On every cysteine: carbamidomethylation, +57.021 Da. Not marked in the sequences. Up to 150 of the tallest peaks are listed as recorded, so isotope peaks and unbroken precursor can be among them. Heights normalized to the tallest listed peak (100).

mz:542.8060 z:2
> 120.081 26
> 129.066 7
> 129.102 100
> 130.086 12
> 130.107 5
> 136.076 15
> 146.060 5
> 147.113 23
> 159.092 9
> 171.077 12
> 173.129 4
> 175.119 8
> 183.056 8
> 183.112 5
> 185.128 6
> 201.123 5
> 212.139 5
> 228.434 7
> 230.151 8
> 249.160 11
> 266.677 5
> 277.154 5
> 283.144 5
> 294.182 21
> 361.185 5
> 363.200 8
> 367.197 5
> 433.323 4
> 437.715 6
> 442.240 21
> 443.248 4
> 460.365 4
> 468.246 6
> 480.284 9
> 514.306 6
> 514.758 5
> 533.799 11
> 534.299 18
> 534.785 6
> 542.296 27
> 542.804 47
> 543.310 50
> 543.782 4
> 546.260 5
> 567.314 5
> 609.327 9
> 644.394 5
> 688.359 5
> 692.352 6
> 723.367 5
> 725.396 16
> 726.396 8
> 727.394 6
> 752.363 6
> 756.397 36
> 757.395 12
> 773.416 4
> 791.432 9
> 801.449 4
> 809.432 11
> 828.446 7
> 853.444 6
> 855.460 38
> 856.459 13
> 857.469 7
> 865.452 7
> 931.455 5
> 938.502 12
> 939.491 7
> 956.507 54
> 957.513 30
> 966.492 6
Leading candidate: KTVFESVFK
Posterior probability: 0.99
Modifications: none
Calculated monoisotopic mass: 1083.5964 Da
Precursor mass error: +0.9 ppm
Precursor neutral mass: 1083.597 Da
Order not shown by the fragments: S6-V7
Peak labels:
F immonium 120.081
y1-H2O 129.102
y1-NH3 130.086
y1-H2O isotope 130.107
y1 147.113
int TV-CO 173.129
int TV-H2O 183.112
int TV 201.123
b2-H2O 212.139
b2 230.151
y2-NH3 277.154
y2 294.182
y4 480.284
p-H2O 2+ 533.799
p-NH3 2+ 534.299
p 2+ 542.804
p 2+ isotope 543.310
y5 609.327
y6 756.397
y6 isotope 757.395
b7-H2O 773.416
b7 791.432
y7 855.460
y7 isotope 856.459
y7 2nd isotope 857.469
b8 938.502
y8-NH3 939.491
y8 956.507
y8 isotope 957.513

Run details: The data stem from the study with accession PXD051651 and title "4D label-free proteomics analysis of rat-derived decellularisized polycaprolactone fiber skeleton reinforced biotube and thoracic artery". The sample was prepared from Rattus norvegicus. Conditions of this sample: material: decellularized polycaprolactone fiber reinforced biotube. Proteins were proteolysed with trypsin. Instrument: Orbitrap Fusion; fragmentation: HCD.